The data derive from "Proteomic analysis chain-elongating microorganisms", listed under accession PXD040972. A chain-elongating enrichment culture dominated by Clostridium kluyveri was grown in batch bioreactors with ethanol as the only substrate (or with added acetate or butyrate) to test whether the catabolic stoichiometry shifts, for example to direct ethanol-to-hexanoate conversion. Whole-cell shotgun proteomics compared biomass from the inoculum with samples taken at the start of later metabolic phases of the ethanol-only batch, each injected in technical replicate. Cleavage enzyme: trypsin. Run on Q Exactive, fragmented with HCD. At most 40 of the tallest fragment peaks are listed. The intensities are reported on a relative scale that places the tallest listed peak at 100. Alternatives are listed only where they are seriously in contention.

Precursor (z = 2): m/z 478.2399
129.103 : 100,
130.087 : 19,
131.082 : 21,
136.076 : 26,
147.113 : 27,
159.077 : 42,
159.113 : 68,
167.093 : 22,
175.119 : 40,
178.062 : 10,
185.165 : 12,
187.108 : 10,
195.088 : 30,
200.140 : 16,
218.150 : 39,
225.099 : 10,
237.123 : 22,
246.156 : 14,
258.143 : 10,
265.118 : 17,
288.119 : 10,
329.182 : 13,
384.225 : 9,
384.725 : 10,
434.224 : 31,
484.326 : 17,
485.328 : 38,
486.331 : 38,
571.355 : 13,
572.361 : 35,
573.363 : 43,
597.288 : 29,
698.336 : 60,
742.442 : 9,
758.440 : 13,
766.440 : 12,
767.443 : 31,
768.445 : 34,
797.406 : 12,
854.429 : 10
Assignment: TGVTYSEAK
Reliability: very strong, 99%
Elemental formula: C41H66N10O16
Precursor error: -0.6 ppm
Matched intensity: 45%
Backbone bonds with an ion: 7 of 8
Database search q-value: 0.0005
Fragment annotation:
mz,ion
147.113,y1+
218.150,y2+
434.224,y4+
597.288,y5+
698.336,y6+
797.406,y7+
854.429,y8+
159.077,b2+
258.143,b3+
129.103,y1-H2O+
130.087,y1-NH3+
200.140,y2-H2O+
329.182,y3-H2O+
131.082,a2+
288.119,internal SEA
136.076,immonium Y